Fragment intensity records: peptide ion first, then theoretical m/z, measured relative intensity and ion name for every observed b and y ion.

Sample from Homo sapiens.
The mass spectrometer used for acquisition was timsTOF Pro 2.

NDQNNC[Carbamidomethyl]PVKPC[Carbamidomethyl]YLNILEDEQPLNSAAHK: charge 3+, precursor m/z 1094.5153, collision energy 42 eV
586.222 517 b5
627.321 639 y6
746.252 326 b6
837.458 632 y8
915.917 829 b15++
965.516 720 y9
1094.494 999 b18++
1094.559 836 y10
1106.539 550 y19++
1170.586 795 y20++
1327.552 517 b11
1338.628 489 y12
1451.713 537 y13

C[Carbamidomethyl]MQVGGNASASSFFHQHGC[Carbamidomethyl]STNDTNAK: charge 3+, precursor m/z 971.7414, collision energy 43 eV
292.078 223 b2
420.137 430 b3
519.205 357 b4
576.227 740 b5
602.754 430 y11++
662.310 305 y6
763.358 269 y7
818.328 357 b8
855.362 326 b16++
1004.932 533 y18++
1048.448 999 y19++
1067.442 761 y10
1075.933 549 b20++
1083.967 781 y20++
1198.009 559 y23++
1247.544 539 y24++
1311.573 445 y25++

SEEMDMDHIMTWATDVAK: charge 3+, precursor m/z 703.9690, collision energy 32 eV
533.293 306 y5
604.330 854 y6
636.824 999 y11++
694.337 733 y12++
723.232 290 b6
759.858 628 y13++
790.409 532 y7
817.371 919 y14++
882.891 669 y15++
891.457 733 y8
947.413 798 y16++
1022.498 451 y9

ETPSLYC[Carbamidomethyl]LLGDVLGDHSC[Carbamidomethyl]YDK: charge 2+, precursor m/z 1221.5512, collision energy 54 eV
415.182 448 b4
425.203 524 y3
528.266 524 b5
672.266 573 y5
691.330 999 b6
809.325 677 y6
851.360 333 b7
924.352 459 y7
964.444 366 b8
981.373 813 y8
1077.529 295 b9
1094.457 399 y9
1193.526 235 y10
1365.574 453 y12
1478.658 246 y13

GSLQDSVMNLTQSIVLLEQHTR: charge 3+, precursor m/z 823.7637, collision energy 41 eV
276.167 500 y2
413.226 508 y3
541.284 999 y4
588.262 256 b6
598.343 482 y10++
670.327 438 y5
769.438 389 y13++
783.411 703 y6
818.371 300 b8
826.460 628 y14++
891.980 579 y15++
896.495 469 y7
995.563 416 y8
1042.544 570 y18++
1108.647 49 y9
1195.679 221 y10

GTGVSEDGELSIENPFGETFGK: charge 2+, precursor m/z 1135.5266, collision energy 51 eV
452.250 693 y4
638.314 518 y6
832.332 890 b9
882.436 999 y8
945.416 394 b10
996.479 438 y9
1125.521 751 y10
1145.532 394 b12
1238.605 496 y11
1438.721 824 y13

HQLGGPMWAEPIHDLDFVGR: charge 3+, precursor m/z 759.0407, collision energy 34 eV
266.125 190 b2
379.209 231 b3
436.230 160 b4
454.216 199 b8++
478.277 345 y4
479.741 277 y8++
489.734 360 b9++
493.252 999 b5
554.256 338 b10++
584.809 452 y10++
590.305 146 b6
593.304 216 y5
602.782 379 b11++
649.330 416 y11++
684.849 379 y12++
706.388 328 y6
721.345 695 b7
727.854 258 b13++
785.367 129 b14++
821.415 384 y7
843.409 277 y14++
891.935 275 y15++
899.422 165 b16++
907.424 180 b8
920.446 258 y16++
948.957 214 y17++
958.474 197 y8
972.957 343 b17++
978.461 469 b9
1005.499 673 y18++
1051.002 267 b19++
1069.528 143 y19++
1071.558 267 y9
1107.504 345 b10
1168.611 177 y10
1297.654 124 y11
1317.641 97 b12
1368.691 119 y12

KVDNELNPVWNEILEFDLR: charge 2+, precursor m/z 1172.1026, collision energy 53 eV
586.283 999 b5
679.341 632 y5
699.367 938 b6
792.425 938 y6
813.410 143 b7
1009.531 449 b9
1148.595 428 y9
1195.611 428 b10
1530.795 724 y12

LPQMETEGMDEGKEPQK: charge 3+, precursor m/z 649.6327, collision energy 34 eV
275.171 303 y2
339.203 297 b3
343.695 419 y6++
372.224 999 y3
408.217 152 y7++
465.730 488 y8++
501.267 415 y4
559.761 73 y10++
599.286 73 b5
629.362 333 y5
686.383 468 y6
700.333 310 b6
804.848 709 y14++
815.426 264 y7
829.376 247 b7
868.877 313 y15++
886.398 422 b8
930.453 336 y8
1061.493 148 y9
1132.465 168 b10
1247.557 402 y11
1261.508 204 b11
1348.605 419 y12